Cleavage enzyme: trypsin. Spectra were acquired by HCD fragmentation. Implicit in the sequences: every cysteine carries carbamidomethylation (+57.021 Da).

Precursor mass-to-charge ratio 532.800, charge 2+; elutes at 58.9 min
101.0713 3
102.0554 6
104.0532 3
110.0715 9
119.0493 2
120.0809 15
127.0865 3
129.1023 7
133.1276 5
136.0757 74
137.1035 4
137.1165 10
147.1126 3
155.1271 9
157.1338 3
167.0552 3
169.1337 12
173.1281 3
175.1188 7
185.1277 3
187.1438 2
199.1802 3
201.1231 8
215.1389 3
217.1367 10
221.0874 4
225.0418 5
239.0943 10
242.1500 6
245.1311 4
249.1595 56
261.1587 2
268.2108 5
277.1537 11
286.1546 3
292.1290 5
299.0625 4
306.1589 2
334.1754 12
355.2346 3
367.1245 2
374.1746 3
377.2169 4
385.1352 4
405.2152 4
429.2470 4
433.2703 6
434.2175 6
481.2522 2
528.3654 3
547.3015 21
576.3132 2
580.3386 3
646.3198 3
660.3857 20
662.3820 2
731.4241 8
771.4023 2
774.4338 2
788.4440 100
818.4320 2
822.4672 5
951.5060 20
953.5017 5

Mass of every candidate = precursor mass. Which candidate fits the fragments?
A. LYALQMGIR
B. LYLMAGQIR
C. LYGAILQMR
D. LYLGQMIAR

Answer: C, LYGAILQMR. Compare the matched b and y ions: 4 for A, 4 for B, 11 for C and 4 for D.

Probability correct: 0.99
Fragment matches: imm Q = 101.0713, imm M = 104.0532, imm Y = 136.0757, internal AI-CO = 157.1338, y1 = 175.1188, internal AI = 185.1277, internal LQ = 242.1500, a2 = 249.1595, b2 = 277.1537, internal YGA = 292.1290, y2 = 306.1589, b3 = 334.1754, internal ILQ = 355.2346, a4 = 377.2169, b4 = 405.2152, y3 = 434.2175, y4 = 547.3015, y5 = 660.3857, y6 = 731.4241, y7 = 788.4440, y8 = 951.5060